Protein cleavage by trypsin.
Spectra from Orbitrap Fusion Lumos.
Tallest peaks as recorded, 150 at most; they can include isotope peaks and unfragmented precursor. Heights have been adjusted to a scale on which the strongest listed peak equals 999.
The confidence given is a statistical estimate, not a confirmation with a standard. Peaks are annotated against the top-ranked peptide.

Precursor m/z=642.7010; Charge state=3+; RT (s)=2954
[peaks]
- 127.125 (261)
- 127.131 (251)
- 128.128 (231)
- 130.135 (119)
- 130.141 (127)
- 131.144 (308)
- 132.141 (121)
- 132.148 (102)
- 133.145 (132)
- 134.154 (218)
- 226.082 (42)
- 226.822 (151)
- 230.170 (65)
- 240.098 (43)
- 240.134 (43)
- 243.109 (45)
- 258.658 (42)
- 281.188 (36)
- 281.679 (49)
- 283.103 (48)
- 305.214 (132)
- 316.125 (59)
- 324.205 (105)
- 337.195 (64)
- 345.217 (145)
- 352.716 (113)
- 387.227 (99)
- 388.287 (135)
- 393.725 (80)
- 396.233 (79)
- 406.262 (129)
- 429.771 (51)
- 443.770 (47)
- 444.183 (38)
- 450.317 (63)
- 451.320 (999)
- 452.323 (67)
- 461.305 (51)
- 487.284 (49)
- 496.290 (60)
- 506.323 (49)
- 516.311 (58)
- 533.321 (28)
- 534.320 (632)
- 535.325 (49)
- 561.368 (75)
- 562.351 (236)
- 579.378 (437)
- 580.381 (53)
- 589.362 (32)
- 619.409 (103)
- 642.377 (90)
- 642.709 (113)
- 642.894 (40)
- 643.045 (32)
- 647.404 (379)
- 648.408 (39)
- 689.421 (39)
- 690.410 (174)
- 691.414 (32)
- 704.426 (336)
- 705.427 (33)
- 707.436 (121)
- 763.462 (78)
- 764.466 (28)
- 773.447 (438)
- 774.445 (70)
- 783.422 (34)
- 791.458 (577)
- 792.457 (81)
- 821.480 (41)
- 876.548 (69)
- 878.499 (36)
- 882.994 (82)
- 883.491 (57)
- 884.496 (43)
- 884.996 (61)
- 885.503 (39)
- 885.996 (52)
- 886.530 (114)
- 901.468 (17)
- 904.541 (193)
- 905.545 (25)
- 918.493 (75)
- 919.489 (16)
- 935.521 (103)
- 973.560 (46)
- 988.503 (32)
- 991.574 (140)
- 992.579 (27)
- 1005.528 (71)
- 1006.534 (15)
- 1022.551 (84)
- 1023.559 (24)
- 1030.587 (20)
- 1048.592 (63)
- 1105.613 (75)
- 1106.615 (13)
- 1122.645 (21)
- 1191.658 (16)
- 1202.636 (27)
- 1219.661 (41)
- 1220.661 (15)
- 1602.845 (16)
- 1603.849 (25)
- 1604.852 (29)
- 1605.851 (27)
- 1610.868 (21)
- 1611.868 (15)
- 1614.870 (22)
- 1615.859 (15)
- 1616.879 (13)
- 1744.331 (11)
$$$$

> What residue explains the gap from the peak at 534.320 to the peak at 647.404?
The interval measures 113.084 and matches leucine or isoleucine (L/I), residue mass 113.084.

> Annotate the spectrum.
mz,ion
127.13,tag reporter
127.13,tag reporter
128.13,tag reporter
130.14,tag reporter
130.14,tag reporter
131.14,tag reporter
132.14,tag reporter
132.15,tag reporter
133.15,tag reporter
134.15,tag reporter
243.11,internal NQ
281.68,y_2-NH3++
305.21,whole tag
316.13,internal SGGN
406.26,b_1
451.32,y_1
452.32,y_1 isotope
506.32,a_2
516.31,b_2-H2O
534.32,b_2
535.33,b_2 isotope
561.37,y_2-H2O
562.35,y_2-NH3
579.38,y_2
580.38,y_2 isotope
619.41,a_3
647.40,b_3
648.41,b_3 isotope
689.42,y_3-H2O
690.41,y_3-NH3
691.41,y_3-NH3 isotope
704.43,b_4
705.43,b_4 isotope
707.44,y_3
763.46,a_5
764.47,a_5 isotope
773.45,b_5-H2O
774.45,b_5-H2O isotope
791.46,b_5
792.46,b_5 isotope
821.48,y_4
876.55,a_6
878.50,y_5
886.53,b_6-H2O
904.54,b_6
905.55,b_6 isotope
918.49,y_6-NH3
919.49,y_6-NH3 isotope
935.52,y_6
973.56,b_7-H2O
991.57,b_7
992.58,b_7 isotope
1005.53,y_7-NH3
1006.53,y_7-NH3 isotope
1022.55,y_7
1023.56,y_7 isotope
1030.59,b_8-H2O
1048.59,b_8
1105.61,b_9
1106.62,b_9 isotope
1191.66,a_10
1202.64,b_10-NH3
1219.66,b_10
1220.66,b_10 isotope

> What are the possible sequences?
[TMTpro]-TQIGSLSGGNQQK[TMTpro] (99%)